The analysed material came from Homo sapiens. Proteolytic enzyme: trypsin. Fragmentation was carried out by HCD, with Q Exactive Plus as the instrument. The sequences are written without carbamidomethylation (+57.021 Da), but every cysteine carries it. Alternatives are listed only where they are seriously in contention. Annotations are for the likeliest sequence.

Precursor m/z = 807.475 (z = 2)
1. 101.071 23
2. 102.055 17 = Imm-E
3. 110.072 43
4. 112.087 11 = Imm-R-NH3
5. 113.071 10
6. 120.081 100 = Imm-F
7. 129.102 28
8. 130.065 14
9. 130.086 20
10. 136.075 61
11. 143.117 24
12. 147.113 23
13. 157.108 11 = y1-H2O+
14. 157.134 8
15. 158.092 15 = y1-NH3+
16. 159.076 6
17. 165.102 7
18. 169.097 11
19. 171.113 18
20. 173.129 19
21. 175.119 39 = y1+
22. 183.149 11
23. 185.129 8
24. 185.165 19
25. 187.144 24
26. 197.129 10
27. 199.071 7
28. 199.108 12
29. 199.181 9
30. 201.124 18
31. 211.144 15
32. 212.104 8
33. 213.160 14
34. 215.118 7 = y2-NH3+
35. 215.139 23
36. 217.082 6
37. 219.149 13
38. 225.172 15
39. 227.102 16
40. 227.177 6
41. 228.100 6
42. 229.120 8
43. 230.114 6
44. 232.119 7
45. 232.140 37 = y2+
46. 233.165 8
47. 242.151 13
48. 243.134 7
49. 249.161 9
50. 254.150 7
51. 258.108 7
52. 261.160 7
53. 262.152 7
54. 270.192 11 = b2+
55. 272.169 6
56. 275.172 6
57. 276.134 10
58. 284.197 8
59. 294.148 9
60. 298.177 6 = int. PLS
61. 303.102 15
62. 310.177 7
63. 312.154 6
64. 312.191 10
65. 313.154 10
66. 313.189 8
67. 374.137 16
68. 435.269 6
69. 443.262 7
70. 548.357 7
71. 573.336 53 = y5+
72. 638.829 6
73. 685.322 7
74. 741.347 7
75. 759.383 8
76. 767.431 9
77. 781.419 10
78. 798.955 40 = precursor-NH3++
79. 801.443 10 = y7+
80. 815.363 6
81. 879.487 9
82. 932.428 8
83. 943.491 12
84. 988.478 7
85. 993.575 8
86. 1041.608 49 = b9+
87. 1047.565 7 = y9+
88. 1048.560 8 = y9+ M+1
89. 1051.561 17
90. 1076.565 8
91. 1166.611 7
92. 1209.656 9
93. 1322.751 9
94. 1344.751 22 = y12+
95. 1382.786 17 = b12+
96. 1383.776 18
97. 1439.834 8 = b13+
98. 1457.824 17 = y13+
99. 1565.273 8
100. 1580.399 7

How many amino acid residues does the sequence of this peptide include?
Residue count: 14.

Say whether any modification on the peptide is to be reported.
None to report.

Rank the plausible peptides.
#1 RLPLSFVLDVLEGR (confidence 0.99)

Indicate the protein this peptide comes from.
Bifunctional peptidase and (3S)-lysyl hydroxylase JMJD7 (JMJD7, P0C870), residues 106 to 119; it is shared, with other genes numbering 1.

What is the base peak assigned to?
It is Imm-F at m/z 120.081: the immonium ion of phenylalanine.